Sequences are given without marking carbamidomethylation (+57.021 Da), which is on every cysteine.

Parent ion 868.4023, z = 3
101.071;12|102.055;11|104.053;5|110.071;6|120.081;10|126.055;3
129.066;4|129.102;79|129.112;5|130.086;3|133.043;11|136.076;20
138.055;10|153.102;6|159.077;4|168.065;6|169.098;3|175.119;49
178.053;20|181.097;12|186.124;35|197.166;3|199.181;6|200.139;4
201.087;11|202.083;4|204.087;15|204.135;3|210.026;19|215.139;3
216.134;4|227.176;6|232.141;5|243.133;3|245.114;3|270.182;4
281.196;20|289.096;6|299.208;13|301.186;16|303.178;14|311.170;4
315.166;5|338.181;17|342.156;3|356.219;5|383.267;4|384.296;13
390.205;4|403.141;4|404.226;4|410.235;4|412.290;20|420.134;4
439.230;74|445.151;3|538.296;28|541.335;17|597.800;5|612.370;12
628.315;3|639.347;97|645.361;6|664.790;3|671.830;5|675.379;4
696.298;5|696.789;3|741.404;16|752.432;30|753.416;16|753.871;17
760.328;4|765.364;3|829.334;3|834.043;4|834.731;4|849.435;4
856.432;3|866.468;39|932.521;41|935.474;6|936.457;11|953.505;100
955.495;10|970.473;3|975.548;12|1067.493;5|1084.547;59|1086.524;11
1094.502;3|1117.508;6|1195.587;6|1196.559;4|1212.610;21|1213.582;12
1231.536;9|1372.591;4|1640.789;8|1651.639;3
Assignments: 175.119 [y1 +R] | 338.181 [y2 +Y] | 439.230 [y3 +T] | 538.296 [y4 +V] | 639.347 [y5 +T] | 752.432 [y6 +I] | 866.468 [y7 +N] | 953.505 [y8 +S] | 1084.547 [y9 +M] | 1212.610 [y10 +Q] | 186.124 [b2 +GK] | 299.208 [b3 +L] | 412.290 [b4 +I] | 541.335 [b5 +E] | 612.370 [b6 +A] | 741.404 [b7 +E] | 856.432 [b8 +D] | 970.473 [b9 +N] | 1117.508 [b10 +M(+15.99)] | 696.298 [b12²⁺ +NC] | 760.328 [b13²⁺ +Q] | 311.170 [y5-H2O²⁺] | 849.435 [y7-NH3] | 1195.587 [y10-NH3] | 597.800 [y10-H2O²⁺] | 169.098 [b2-NH3] | 281.196 [b3-H2O] | 384.296 [a4] | 199.181 [LI-CO internal] | 201.087 [EA internal] | 202.083 [SN internal] | 215.139 [IT internal] | 227.176 [LI internal] | 243.133 [IE internal] | 289.096 [CQ internal] | 315.166 [SNI internal] | 356.219 [LIE internal] | 403.141 [NCQ internal] | 420.134 [CQM internal] | 101.071 [Imm-Q] | 102.055 [Imm-E] | 104.053 [Imm-M] | 129.112 [Imm-R] | 133.043 [Imm-C(cam)] | 136.076 [Imm-Y]
Peptide candidates:
  GKLIEAEDNM(+15.99)NCQMSNITVTYR [0.99]
Modified residues: oxidation on M10; Precursor error: +1.0 ppm; Share of listed intensity explained: 63%; Bonds covered: 19 of 21; From protein: Small nuclear ribonucleoprotein Sm D3 (SNRPD3, P62318); Organism: Homo sapiens; Order not fixed by the main ion series: G1-K2, N11-C12

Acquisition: The material is from Homo sapiens. Experimental condition: strain: primary erythroid progenitor (CFU-E) cells; material: whole cell lysate; clinical group: healthy donor; treatment: unstimulated, growth factor deprived; method: label-free LC-MS/MS, Q Exactive. Proteins were cut into peptides with trypsin. Fragmentation by HCD.